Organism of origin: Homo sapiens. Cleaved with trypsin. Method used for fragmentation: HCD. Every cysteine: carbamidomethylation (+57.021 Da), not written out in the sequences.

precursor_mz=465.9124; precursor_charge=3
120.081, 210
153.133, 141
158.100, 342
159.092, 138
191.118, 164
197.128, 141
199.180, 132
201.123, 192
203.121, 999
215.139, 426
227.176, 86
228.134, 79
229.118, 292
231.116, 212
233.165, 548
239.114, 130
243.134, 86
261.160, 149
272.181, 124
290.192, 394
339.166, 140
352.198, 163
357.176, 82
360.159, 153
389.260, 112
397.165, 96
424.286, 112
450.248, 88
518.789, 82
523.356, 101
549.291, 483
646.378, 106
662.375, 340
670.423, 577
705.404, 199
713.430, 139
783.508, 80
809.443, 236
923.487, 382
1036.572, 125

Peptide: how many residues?
11 residues.

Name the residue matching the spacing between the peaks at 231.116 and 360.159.
The spacing of 129.043 matches glutamate (E), whose residue mass is 129.043.

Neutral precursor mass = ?
Taking the proton mass 1.00728 off the m/z and then multiplying by 3 gives 1394.715 Da.

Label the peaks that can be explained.
y1 +K[Label:13C(6)] 153.133 | y2 +H 290.192 | y3 +V 389.260 | y4 +C 549.291 | y5 +L 662.375 | y6 +F 809.443 | y7 +N 923.487 | y8 +I 1036.572 | y8²⁺ 518.789 | b2 +MV 231.116 | b3 +E 360.159 | y2-H2O 272.181 | a2 203.121 | VE-CO internal 201.123 | EI-CO internal 215.139 | IN internal 228.134 | VE internal 229.118 | FL-CO internal 233.165 | EI internal 243.134 | FL internal 261.160 | EIN-H2O internal 339.166 | EIN internal 357.176 | CVH internal 397.165 | immonium F 120.081

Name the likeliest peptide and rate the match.
MVEINFLCVHK[Label:13C(6)] (confidence 99%)